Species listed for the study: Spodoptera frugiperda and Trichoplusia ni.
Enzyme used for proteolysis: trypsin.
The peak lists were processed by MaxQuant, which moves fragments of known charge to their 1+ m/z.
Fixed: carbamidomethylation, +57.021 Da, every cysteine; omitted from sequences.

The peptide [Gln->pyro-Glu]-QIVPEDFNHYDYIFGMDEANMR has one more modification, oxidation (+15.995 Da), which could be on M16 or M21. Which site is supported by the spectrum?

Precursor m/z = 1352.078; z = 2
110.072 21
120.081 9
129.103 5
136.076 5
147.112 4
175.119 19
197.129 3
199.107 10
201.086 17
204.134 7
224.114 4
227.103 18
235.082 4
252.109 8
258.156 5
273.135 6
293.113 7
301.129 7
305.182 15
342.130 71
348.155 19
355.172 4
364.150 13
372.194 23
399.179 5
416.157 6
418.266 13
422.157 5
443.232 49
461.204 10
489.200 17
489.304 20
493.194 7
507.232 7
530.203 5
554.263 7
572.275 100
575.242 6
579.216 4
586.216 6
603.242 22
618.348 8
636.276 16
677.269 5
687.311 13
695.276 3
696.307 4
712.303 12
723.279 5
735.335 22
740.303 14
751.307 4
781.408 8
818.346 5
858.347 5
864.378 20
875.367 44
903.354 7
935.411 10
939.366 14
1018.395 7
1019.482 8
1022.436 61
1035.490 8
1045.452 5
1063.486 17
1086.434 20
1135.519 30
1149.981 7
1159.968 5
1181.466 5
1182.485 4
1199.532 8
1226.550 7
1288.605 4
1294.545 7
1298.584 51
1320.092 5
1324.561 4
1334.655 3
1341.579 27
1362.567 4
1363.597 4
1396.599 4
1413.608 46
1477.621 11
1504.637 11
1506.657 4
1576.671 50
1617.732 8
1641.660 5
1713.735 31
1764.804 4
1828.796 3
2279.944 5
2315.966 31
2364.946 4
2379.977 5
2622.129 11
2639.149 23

The modification is placed on M21, which gives [Gln->pyro-Glu]-QIVPEDFNHYDYIFGMDEANM[Oxidation]R. The observation of y4 at 507.232, y5 at 636.276 and y6 at 751.307 is consistent with M21 and inconsistent with M16.

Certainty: 0.99
Assignments:
y1 175.119
y4 507.232
y5 636.276
y6 751.307
y8 939.366
y9 1086.434
y10 1199.532
y11 1362.567
y12 1477.621
y19 2379.977
b9 1063.486
b10 1226.550
b11 1341.579
b12 1504.637
b13 1617.732
b14 1764.804
y2-CH4SO 258.156
y6-CH4SO 687.311
y7-CH4SO 818.346
y8-CH4SO 875.367
y9-CH4SO 1022.436
y10-CH4SO 1135.519
y10-NH3 1182.485
y11-CH4SO 1298.584
y12-CH4SO 1413.608
y13-CH4SO 1576.671
y14-CH4SO 1713.735
y19-CH4SO 2315.966
y19-H2O++ 1181.466
b11-NH3 1324.561
b20-NH3 2364.946
a2 197.129
a9 1035.490
Imm-H 110.072
Imm-F 120.081
Imm-Y 136.076